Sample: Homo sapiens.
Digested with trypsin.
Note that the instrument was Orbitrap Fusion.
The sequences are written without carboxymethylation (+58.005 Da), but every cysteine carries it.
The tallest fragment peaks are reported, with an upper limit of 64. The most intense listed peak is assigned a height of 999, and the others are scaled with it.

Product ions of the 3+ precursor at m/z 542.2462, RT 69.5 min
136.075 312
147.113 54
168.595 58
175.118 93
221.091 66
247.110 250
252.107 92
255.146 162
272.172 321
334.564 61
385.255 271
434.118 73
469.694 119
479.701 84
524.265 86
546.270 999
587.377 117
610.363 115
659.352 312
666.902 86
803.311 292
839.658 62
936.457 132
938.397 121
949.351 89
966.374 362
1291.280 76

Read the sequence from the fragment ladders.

The neutral mass calculated from the precursor m/z 542.2462 and charge 3+ is 1623.717 Da.

y series from the C-terminal end, starting value H2O + H+ (19.018):
y1 175.118: +156.100 = R
y2 272.172: +97.054 = P
y3 385.255: +113.083 = L/I
y4 546.270: +161.015 = C(+58.01)
y5 659.352: +113.082 = L/I
y? 936.457: +277.105 = a gap (could be N + Y, in either order)
Gap from the last y ion to MH+: 688.27 = residues not identified by this step

Take a proton (1.007) as the start and read the b series from the N-terminus:
b? 803.311: +802.304 = residues not identified by this step
b? 966.374: +163.063 = Y

Across the two ladders, b 803.311 to the complement of y 936.457: 114.04 = perhaps N, or G + G

From these steps alone: (688.27 Da)(114.04 Da)YLCLPR. L is written for L/I.

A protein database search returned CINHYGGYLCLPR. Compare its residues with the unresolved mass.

688.27 = C[Carboxymethyl]INHY (calculated 688.264)
114.04 = GG (calculated 114.043)
Peptide mass: 1623.717 Da (calculated).

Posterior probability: 99%
Fragment ions: {"Imm-Y": 136.075, "y1": 175.118, "int YG": 221.091, "a2": 247.110, "int NH": 252.107, "y2-17": 255.146, "y2": 272.172, "y3": 385.255, "y4": 546.270, "y5": 659.352, "b7": 803.311, "y8": 936.457, "b8-17": 949.351, "b8": 966.374}